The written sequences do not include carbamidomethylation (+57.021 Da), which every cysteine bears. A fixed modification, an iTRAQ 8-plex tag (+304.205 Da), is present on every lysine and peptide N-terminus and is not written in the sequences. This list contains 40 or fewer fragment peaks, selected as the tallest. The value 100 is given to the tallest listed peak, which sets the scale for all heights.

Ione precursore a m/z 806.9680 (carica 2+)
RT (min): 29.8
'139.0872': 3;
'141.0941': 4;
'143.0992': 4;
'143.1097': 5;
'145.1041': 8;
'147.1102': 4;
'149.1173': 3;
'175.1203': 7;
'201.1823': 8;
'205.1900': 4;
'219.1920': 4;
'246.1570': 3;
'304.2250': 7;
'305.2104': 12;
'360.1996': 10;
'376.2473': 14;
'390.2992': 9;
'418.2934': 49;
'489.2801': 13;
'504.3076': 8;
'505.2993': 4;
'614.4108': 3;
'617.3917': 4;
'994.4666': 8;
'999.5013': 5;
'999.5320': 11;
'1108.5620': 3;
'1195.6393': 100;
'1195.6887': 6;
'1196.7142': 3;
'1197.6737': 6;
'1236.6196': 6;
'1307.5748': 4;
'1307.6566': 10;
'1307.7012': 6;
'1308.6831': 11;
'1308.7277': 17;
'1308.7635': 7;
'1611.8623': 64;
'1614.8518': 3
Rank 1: LPVPAVQDTVNR
Reliability: highly likely
Molecular formula: C64[13C]7H121N20[15N]O21; Mass error: -2.3 ppm; Bond coverage: 4 of 11; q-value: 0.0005
Fragment assignments:
'139.0872': 3 n/a;
'141.0941': 4 n/a;
'143.0992': 4 n/a;
'143.1097': 5 n/a;
'145.1041': 8 n/a;
'147.1102': 4 n/a;
'149.1173': 3 n/a;
'175.1203': 7 y1;
'201.1823': 8 n/a;
'205.1900': 4 n/a;
'219.1920': 4 n/a;
'246.1570': 3 n/a;
'304.2250': 7 n/a;
'305.2104': 12 intact tag;
'360.1996': 10 n/a;
'376.2473': 14 n/a;
'390.2992': 9 a1;
'418.2934': 49 b1;
'489.2801': 13 y4;
'504.3076': 8 n/a;
'505.2993': 4 n/a;
'614.4108': 3 b3;
'617.3917': 4 n/a;
'994.4666': 8 n/a;
'999.5013': 5 n/a;
'999.5320': 11 y9;
'1108.5620': 3 n/a;
'1195.6393': 100 y11;
'1195.6887': 6 n/a;
'1196.7142': 3 n/a;
'1197.6737': 6 n/a;
'1236.6196': 6 n/a;
'1307.5748': 4 n/a;
'1307.6566': 10 n/a;
'1307.7012': 6 n/a;
'1308.6831': 11 n/a;
'1308.7277': 17 n/a;
'1308.7635': 7 n/a;
'1611.8623': 64 n/a;
'1614.8518': 3 n/a

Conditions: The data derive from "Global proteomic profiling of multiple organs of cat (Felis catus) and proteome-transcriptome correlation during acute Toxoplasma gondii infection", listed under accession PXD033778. The sample material stems from Felis catus. Sample details: time: 7 days post-infection. Proteolysis: trypsin. Mass spectrometer used: TripleTOF 5600.